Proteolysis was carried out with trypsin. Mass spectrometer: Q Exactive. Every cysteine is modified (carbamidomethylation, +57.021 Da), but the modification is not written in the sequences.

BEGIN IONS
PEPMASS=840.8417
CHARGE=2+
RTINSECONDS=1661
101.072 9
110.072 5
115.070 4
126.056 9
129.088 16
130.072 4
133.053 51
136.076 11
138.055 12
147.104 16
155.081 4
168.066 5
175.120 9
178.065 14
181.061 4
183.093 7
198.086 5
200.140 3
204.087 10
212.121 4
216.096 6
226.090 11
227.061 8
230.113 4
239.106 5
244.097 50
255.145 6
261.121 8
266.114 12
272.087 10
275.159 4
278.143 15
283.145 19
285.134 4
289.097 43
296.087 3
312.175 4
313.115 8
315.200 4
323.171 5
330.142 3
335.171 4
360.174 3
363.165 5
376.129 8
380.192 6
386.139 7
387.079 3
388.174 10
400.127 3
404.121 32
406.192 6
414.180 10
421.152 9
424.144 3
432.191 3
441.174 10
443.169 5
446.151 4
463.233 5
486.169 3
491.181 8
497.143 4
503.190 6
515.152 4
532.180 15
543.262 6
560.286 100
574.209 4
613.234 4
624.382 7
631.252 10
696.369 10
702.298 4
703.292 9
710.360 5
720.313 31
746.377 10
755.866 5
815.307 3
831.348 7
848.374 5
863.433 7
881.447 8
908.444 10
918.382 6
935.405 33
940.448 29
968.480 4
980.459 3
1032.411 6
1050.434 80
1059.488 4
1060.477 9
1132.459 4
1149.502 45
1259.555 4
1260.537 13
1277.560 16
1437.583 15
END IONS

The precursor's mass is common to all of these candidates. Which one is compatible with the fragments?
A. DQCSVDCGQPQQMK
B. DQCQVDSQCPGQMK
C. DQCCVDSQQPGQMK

Choose B, DQCQVDSQCPGQMK. Counting the matched b and y ions gives 4 for A, 12 for B and 6 for C.

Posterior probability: 0.99
Annotation: y4+ (463.23); y5+ (560.29); y6+ (720.31); y7+ (848.37); y8+ (935.41); y9+ (1050.43); y10+ (1149.50); y11+ (1277.56); y12+ (1437.58); b3+ (404.12); b4+ (532.18); b5+ (631.25); y5-NH3+ (543.26); y6-NH3+ (703.29); y7-NH3+ (831.35); y8-NH3+ (918.38); y11-H2O+ (1259.56); y11-NH3+ (1260.54); b4-NH3+ (515.15); b5-H2O+ (613.23); b7-H2O+ (815.31); a2+ (216.10); a3+ (376.13); internal PG (155.08); internal QC (289.10); internal PGQM (414.18); internal QCPG (443.17); internal CQVD (503.19); Q immonium (101.07)